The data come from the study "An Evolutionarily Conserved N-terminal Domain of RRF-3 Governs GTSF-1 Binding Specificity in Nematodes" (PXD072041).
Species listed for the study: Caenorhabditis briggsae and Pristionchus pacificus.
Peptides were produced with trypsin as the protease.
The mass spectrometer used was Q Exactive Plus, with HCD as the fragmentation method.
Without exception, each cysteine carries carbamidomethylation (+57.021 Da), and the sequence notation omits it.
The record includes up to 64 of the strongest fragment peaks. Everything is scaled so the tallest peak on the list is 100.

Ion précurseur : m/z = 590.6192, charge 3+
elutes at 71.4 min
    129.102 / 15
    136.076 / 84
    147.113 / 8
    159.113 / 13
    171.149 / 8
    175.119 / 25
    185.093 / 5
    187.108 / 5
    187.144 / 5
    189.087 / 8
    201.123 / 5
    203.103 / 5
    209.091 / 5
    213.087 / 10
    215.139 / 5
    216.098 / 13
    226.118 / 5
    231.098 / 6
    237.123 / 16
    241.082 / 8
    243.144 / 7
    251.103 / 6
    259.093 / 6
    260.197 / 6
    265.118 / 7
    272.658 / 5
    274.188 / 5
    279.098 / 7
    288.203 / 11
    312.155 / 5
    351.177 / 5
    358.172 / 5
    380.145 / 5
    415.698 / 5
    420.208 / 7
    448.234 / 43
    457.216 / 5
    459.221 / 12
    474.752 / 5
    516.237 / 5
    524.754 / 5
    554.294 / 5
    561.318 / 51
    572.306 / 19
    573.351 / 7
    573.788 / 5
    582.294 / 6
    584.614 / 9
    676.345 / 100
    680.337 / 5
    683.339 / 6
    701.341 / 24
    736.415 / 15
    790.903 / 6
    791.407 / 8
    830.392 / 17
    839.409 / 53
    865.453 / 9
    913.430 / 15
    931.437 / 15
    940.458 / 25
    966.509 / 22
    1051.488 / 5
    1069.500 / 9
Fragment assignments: 175.119 [y1], 288.203 [y2], 448.234 [y3], 561.318 [y4], 676.345 [y5], 839.409 [y6], 420.208 [y6 2+], 940.458 [y7], 1069.500 [y8], 243.144 [b2], 358.172 [b3], 459.221 [b4], 572.306 [b5], 701.341 [b6], 351.177 [b6 2+], 830.392 [b7], 415.698 [b7 2+], 931.437 [b8], 1051.488 [y8-H2O], 226.118 [b2-NH3], 554.294 [b5-H2O], 683.339 [b6-H2O], 913.430 [b8-H2O], 457.216 [b8-H2O 2+], 584.614 [precursor-H2O 3+], 187.144 [internal TL-CO], 203.103 [internal ET-CO], 213.087 [internal ET-H2O], 215.139 [internal TL], 231.098 [internal ET], 237.123 [internal TY-CO], 241.082 [internal EE-H2O], 251.103 [internal YD-CO], 259.093 [internal EE], 265.118 [internal TY], 279.098 [internal YD], 380.145 [internal TYD], 136.076 [Imm-Y]
Suggested sequence: NKDTLEETYDLCLR (secure)
Elemental formula: C74H120N20O28S
Explained intensity: 76%
Cleavages seen: 12 of 13
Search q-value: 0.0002
Protein's organism: Pristionchus pacificus
Order not fixed by the main ion series: N1-K2